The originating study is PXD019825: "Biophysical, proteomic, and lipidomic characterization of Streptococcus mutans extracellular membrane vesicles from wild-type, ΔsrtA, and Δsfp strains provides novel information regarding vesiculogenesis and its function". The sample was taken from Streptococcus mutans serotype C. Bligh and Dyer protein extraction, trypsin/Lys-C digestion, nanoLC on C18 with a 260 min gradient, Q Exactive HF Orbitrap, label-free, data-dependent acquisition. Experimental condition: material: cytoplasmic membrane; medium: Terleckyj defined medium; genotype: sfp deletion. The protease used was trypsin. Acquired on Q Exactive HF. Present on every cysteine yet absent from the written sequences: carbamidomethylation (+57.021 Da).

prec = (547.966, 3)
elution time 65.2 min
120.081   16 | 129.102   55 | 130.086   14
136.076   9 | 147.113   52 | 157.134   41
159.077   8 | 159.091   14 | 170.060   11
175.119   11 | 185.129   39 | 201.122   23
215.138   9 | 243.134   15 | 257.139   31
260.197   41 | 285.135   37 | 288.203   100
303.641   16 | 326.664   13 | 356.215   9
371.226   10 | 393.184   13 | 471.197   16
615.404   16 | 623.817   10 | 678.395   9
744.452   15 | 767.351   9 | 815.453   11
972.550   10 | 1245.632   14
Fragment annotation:
| m/z | ion |
|---|---|
| 120.081 | imm F |
| 129.102 | y1-H2O |
| 130.086 | y1-NH3 |
| 147.113 | y1 |
| 215.138 | internal-IE-CO |
| 243.134 | internal-IE |
| 257.139 | a2 |
| 260.197 | y2 |
| 285.135 | b2 |
| 326.664 | b6-H2O++ |
| 371.226 | y3-H2O |
| 393.184 | b7++ |
| 471.197 | b4 |
| 615.404 | y5 |
| 744.452 | y6 |
| 767.351 | b7-H2O |
| 972.550 | y8 |
Proposed peptide: HFADKADIELLEIK
Estimated confidence: very high
Molecular formula: C75H120N18O23
Cleavages seen: 8 of 13
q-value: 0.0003
Protein match: NAD(P)H-dependent oxidoreductase (IGS65_002800, A0AAX1K3X4)
Position in protein: 26-39
Organism: Streptococcus mutans
Measured neutral mass: 1640.876 Da